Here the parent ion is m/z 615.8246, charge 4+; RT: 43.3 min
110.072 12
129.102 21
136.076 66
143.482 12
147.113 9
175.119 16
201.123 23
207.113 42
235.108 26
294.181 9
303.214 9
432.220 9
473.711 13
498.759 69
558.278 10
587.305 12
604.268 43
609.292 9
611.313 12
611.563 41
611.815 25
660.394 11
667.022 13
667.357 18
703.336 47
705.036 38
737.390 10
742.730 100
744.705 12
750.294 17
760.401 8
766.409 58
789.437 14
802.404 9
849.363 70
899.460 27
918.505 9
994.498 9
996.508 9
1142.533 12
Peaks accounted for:
- 175.119: y1 +R
- 303.214: y2 +K
- 994.498: y7
- 918.505: y14 2+
- 667.022: y15 3+ +Y
- 705.036: y16 3+ +N
- 742.730: y17 3+ +L
- 766.409: y18 3+ +A
- 235.108: b2 +YA
- 207.113: a2
- 611.563: parent-NH3 4+
- 110.072: immonium H
- 136.076: immonium Y
- 611.815: parent-NH3 4+ M+1
- 667.357: y15 3+ M+1
Ranking: {"YALNYQRPPLHIDK[Carbamidomethyl]FDEKR": "less likely, 15%", "YALNYQRPPLHID[Carbamidomethyl]KFDEKR": "less likely, 5%", "YALNYQRPPLHIDKFD[Carbamidomethyl]EKR": "less likely, 5%", "YALNYQRPPLHIDKFDE[Carbamidomethyl]KR": "less likely, 5%"}
Too few site-determining ions to place the modification firmly.
Precursor neutral mass: 2459.269 Da

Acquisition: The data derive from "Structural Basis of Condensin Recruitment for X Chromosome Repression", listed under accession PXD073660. Organism of origin: Caenorhabditis elegans. Experimental condition: treatment: BS3 cross-linking; dose: 0.5 mM BS3; extract: in-gel trypsin digest of cross-linked bands. Digestion: trypsin. The mass spectrometer was Orbitrap Ascend.